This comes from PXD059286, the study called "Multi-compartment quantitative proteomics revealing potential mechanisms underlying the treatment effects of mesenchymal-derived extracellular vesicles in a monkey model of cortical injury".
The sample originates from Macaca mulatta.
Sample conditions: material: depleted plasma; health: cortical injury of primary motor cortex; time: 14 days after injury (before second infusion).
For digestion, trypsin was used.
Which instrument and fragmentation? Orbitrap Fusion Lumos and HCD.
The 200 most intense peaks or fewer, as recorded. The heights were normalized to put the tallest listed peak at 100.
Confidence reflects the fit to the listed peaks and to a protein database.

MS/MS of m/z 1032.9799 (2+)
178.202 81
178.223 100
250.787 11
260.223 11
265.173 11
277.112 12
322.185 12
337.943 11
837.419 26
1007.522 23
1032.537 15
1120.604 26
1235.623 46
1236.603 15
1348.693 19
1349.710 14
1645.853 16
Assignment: GSDC(cam)PEAIDLGIGTLDEFR
Confidence: 0.90
Monoisotopic mass: 2063.9470 Da; Error: -0.8 ppm; Neutral mass: 2063.945 Da; Stretches of unproven order: G1-C4, P5-A7, G11-I12, G13-E17, F18-R19
Matched peaks: 322.19 (y2+), 837.42 (y7+), 1007.52 (y9+), 1120.60 (y10+), 1235.62 (y11+), 1348.69 (y12+), 1645.85 (y15+)